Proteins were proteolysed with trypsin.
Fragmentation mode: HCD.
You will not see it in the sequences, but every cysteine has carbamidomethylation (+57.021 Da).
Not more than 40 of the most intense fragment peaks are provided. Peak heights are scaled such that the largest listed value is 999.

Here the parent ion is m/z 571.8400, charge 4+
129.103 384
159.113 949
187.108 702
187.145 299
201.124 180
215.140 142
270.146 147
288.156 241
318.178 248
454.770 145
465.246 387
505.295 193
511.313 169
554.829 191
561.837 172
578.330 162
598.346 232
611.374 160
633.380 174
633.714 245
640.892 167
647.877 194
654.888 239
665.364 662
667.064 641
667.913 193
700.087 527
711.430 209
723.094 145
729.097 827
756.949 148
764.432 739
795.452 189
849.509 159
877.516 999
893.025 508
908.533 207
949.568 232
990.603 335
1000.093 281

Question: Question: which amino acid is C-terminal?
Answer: Residue: lysine (K).

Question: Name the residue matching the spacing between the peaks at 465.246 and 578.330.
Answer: Here the gap is 113.084, a match for leucine or isoleucine (L/I) with its residue mass of 113.084.

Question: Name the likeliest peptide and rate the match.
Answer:
#1 VSVTLSGKKVTGHILVSLFGNK | probable, 90%

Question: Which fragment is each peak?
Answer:
318.178: y3
465.246: y4
578.330: y5
665.364: y6
764.432: y7
877.516: y8
990.603: y9
756.949: y14++
849.509: y16++
893.025: y17++
949.568: y18++
633.380: y18+++
1000.093: y19++
667.064: y19+++
700.087: y20+++
729.097: y21+++
187.108: b2
647.877: b13++
129.103: y1-H2O
159.113: a2
187.145: internal-TL-CO
201.124: internal-VT
215.140: internal-TL
270.146: internal-SVT-H2O
288.156: internal-SVT
633.714: y18+++ iso1

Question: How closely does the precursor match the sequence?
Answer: We calculate m/z 571.8401, so the error is -0.2 ppm.

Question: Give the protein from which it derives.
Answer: Pancreatic triacylglycerol lipase (PNLIP, P16233), residues 359 to 380.

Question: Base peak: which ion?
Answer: m/z 877.516 is due to y8, that is, the last 8 residues (LVSLFGNK), charge 1+.